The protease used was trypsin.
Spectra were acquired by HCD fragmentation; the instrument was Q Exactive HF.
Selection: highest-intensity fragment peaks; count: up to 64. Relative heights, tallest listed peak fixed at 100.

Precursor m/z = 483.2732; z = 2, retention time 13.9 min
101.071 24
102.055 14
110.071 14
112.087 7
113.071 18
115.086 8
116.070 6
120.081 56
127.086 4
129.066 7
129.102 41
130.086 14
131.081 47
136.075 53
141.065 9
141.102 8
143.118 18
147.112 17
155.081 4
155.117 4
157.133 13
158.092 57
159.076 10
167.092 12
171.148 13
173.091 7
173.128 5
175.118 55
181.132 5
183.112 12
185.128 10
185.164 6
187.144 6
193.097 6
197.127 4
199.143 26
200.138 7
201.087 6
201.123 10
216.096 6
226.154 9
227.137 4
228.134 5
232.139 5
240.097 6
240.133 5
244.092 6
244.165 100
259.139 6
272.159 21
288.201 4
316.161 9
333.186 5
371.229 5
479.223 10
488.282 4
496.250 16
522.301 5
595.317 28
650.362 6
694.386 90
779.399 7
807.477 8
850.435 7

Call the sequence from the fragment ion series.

The neutral mass calculated from the precursor m/z 483.2732 and charge 2+ is 964.532 Da.

Beginning at water plus a proton (19.018), read the y ions from the C-terminus:
y1 175.118: +156.100 = R
y3 333.186: +158.068 = perhaps A + S, or G + T (order unknown)
y4 496.250: +163.064 = Y
y5 595.317: +99.067 = V
y6 694.386: +99.069 = V
y7 807.477: +113.091 = L/I
From the last y ion to the whole peptide (MH+): 158.06 = T with the terminal +57.02

From a start of one proton (1.007), the b ions read from the N-terminal end:
b1 159.076: +158.069 = T with the terminal +57.02
b2 272.159: +113.083 = L/I
b3 371.229: +99.070 = V

So far the sequence reads [Carbamidomethyl]-TLVVY(158.068 Da)R, with masses in place of the unread parts. Leu and Ile weigh the same, so both are written L.

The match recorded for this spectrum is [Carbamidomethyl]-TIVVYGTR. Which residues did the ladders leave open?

158.068: GT, 158.069 by calculation
Whole peptide: calculated 964.534 Da, measured 964.532.

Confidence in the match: 85%
Fragment ions:
112.087  imm. R-NH3
131.081  a_1
136.075  imm. Y
158.092  y_1-NH3
159.076  b_1
171.148  int. VV-CO
175.118  y_1
199.143  int. VV
244.165  a_2
259.139  y_2-NH3
272.159  b_2
316.161  y_3-NH3
333.186  y_3
371.229  b_3
479.223  y_4-NH3
496.250  y_4
595.317  y_5
694.386  y_6
807.477  y_7